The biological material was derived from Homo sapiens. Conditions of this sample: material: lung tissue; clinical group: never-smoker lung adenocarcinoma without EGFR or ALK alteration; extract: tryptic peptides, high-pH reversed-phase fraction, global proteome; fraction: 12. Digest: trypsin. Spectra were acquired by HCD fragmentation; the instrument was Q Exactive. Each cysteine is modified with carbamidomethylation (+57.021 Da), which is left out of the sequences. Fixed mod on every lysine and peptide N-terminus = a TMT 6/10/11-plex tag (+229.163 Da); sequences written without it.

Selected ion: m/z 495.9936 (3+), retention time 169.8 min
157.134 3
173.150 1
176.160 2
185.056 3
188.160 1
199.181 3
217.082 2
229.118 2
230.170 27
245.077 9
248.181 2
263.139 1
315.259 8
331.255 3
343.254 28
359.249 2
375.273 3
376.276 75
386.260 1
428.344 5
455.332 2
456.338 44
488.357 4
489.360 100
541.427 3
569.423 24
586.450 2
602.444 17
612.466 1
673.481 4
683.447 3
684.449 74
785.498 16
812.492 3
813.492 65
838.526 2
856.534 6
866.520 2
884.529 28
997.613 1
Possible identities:
  LLIDEAILK, probability 0.99
Modifications: only the fixed ones; Formula: C64[13C]8H126N12[15N]2O18; Calculated mass: 1484.9584 Da; Error: +0.4 ppm; Bonds covered: 8 of 8; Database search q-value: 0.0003; Organism: Homo sapiens; Observed mass: 1484.959 Da; Order not fixed by the main ion series: none
Ion assignments: int. DE-CO (217.082); int. ID (229.118); intact tag (230.170); int. DE (245.077); a1 (315.259); b1 (343.254); y1-NH3 (359.249); y1 (376.276); a2 (428.344); b2 (456.338); y2 (489.360); a3 (541.427); b3 (569.423); y3 (602.444); y4 (673.481); b4 (684.449); y5-NH3 (785.498); b5 (813.492); a6 (856.534); b6-H2O (866.520); b6 (884.529); b7 (997.613)